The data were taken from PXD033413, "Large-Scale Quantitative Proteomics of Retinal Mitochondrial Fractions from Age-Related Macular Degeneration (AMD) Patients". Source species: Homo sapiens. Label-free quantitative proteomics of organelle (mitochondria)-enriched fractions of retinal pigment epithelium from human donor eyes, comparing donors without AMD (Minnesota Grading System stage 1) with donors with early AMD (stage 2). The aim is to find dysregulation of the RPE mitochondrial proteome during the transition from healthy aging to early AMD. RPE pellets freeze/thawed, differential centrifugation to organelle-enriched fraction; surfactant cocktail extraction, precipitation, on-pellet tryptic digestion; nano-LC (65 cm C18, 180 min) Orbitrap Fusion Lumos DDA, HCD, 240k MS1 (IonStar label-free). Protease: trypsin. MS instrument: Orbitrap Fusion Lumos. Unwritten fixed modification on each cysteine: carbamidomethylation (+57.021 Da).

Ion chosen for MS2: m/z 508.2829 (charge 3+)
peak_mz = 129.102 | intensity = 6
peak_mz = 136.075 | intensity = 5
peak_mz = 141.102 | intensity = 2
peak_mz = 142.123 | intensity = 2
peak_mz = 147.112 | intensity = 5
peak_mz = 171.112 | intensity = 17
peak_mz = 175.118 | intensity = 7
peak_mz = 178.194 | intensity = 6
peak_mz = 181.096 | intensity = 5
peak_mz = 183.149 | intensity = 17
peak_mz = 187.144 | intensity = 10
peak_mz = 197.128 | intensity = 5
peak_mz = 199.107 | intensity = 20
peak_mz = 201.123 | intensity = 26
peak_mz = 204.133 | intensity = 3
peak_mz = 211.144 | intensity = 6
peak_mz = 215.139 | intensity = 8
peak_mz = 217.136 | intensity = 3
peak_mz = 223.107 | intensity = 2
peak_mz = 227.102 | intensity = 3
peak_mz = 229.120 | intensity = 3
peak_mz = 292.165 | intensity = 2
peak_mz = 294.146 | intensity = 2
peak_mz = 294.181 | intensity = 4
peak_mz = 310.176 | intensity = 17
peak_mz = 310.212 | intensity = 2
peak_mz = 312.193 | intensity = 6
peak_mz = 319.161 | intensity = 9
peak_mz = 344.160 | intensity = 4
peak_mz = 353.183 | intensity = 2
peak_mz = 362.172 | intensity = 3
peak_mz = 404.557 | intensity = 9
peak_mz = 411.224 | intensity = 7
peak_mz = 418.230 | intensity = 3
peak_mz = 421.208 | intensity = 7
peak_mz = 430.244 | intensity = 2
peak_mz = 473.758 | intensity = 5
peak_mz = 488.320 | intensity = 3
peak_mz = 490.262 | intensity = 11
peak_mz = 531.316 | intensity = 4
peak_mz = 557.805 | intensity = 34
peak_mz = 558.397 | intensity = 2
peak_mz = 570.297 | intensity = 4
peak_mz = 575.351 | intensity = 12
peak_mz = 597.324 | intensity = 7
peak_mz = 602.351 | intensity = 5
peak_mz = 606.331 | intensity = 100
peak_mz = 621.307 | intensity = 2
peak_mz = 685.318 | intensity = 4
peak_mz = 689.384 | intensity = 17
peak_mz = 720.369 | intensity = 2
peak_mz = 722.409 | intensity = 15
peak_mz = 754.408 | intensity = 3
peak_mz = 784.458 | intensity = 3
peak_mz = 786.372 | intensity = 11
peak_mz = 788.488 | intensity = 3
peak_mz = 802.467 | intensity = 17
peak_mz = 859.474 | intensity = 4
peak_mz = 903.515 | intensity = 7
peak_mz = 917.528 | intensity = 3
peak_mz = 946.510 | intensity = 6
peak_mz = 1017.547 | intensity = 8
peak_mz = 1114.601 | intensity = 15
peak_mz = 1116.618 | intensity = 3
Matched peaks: 175.118: y1+ +R; 488.320: y4+ +LSL; 575.351: y5+ +S; 859.474: y7+ +HF; 430.244: y7++; 946.510: y8+ +S; 473.758: y8++; 1017.547: y9+ +A; 1114.601: y10+ +P; 557.805: y10++; 606.331: y11++ +P; 404.557: y11+++; 199.107: b2+ +TP; 312.193: b3+ +I; 597.324: y11-H2O++; 181.096: b2-H2O+; 294.181: b3-H2O+; 171.112: a2+; 183.149: internal PI-CO; 201.123: internal SL; 211.144: internal PI; 353.183: internal PPAS
Best hit: TPIPPASHFSLSLR
Match probability: 99%
Modifications: none
Calculated monoisotopic mass: 1521.8304 Da
Precursor error: -2.3 ppm
Cleavages seen: 9 of 13
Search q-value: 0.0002
Species: Homo sapiens
Termini: one end was not made by the enzyme
Order not fixed by the main ion series: T1-P2, H8-F9, L11-L13